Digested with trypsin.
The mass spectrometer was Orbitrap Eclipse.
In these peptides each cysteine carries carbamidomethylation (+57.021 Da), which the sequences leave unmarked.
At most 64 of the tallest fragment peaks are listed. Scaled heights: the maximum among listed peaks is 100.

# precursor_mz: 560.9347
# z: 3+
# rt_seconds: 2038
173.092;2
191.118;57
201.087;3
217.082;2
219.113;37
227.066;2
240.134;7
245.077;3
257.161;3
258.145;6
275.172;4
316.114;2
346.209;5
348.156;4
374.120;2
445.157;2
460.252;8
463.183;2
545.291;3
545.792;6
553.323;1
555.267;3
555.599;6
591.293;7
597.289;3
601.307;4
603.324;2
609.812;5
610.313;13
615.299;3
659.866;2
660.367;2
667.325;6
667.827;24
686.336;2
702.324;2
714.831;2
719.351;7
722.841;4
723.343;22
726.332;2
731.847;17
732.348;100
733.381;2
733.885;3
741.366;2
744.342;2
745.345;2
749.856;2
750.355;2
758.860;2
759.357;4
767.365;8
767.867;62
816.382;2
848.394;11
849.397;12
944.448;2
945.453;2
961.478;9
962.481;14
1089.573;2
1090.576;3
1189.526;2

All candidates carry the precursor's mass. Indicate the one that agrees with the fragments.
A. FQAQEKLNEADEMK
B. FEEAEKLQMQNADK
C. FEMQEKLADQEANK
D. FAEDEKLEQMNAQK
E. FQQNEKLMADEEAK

D fits best.

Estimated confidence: very high, 99%
Explained peaks: 173.092 -> internal AE-CO; 191.118 -> a2; 201.087 -> internal AE; 217.082 -> internal ED-CO; 219.113 -> b2; 227.066 -> internal ED-H2O; 245.077 -> internal ED; 257.161 -> y2-H2O; 258.145 -> y2-NH3; 275.172 -> y2; 316.114 -> internal AED; 346.209 -> y3; 348.156 -> b3; 374.120 -> internal EDE; 445.157 -> internal AEDE; 460.252 -> y4; 463.183 -> b4; 545.291 -> y9++; 591.293 -> y5; 609.812 -> y10++; 667.325 -> y11++; 702.324 -> y6-NH3; 719.351 -> y6; 722.841 -> y12-H2O++; 731.847 -> y12++; 767.365 -> y13++; 816.382 -> b7-NH3; 848.394 -> y7; 849.397 -> y7 13C; 961.478 -> y8; 1089.573 -> y9